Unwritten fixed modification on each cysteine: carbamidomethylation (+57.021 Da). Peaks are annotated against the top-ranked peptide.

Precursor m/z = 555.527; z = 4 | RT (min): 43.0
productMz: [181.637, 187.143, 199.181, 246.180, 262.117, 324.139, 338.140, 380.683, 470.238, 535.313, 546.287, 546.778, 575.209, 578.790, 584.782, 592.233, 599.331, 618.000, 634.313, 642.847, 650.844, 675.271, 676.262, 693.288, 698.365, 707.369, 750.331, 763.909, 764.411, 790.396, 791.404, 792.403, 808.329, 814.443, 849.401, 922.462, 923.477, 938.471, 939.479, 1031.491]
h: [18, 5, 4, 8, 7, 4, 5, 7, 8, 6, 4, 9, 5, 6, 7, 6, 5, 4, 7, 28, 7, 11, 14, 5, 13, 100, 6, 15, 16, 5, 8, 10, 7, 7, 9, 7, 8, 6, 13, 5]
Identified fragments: {"246.180": "y2 +VK", "599.331": "y10(2+)", "642.847": "y11(2+) +S", "707.369": "y12(2+) +E", "763.909": "y13(2+) +I", "814.443": "y14(2+) +T", "592.233": "b6", "693.288": "b7 +T", "698.365": "y12-H2O(2+)", "575.209": "b6-NH3", "675.271": "b7-H2O", "676.262": "b7-NH3", "764.411": "y13(2+)+i"}
Top hit: YGEAGNTIESELRDVTTHVK (fairly high, 90%)
Formula: C94H151N27O35
Intensity explained: 55%
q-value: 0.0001
Protein: Nucleoporin NUP157 (NUP157, P40064)
Location: 62-81
Organism: Saccharomyces cerevisiae

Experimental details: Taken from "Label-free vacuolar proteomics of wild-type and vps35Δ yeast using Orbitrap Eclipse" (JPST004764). In terms of species, the sample is from Saccharomyces cerevisiae. Sample details: strain: BY4741; material: isolated vacuoles; genotype: vps35 deletion; time: stationary phase. Proteolytic enzyme: trypsin. Instrument: Orbitrap Eclipse (fragmentation by HCD).